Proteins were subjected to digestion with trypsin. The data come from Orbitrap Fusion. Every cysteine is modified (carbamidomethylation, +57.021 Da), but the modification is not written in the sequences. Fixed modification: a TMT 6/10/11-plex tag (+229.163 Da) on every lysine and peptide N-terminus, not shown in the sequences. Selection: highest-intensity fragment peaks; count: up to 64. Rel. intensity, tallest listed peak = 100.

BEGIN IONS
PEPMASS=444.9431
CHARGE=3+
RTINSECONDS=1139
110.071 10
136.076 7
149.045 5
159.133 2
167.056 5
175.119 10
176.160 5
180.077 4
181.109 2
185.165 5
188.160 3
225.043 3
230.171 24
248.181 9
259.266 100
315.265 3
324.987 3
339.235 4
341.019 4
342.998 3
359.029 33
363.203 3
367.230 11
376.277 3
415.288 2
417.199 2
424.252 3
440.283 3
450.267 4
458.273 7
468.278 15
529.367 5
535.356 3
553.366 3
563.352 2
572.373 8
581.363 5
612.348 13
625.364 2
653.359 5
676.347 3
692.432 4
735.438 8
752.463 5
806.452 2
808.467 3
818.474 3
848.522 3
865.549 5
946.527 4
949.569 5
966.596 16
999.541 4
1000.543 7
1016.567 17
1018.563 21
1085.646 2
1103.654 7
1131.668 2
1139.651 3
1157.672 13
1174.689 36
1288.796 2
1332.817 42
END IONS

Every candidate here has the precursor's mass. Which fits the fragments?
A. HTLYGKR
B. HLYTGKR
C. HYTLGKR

Final answer: A, HTLYGKR. Ion matches (b and y): 7 for A, 3 for B and 3 for C.

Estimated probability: 99%
Interpreted peaks: 110.071 is immonium H; 136.076 is immonium Y; 175.119 is y1; 230.171 is tag ion; 339.235 is a1; 367.230 is b1; 440.283 is a2; 450.267 is b2-H2O; 468.278 is b2; 553.366 is a3; 563.352 is b3-H2O; 572.373 is y3-NH3; 581.363 is b3; 735.438 is y4-NH3; 752.463 is y4; 848.522 is y5-NH3; 865.549 is y5; 949.569 is y6-NH3; 966.596 is y6; 1332.817 is precursor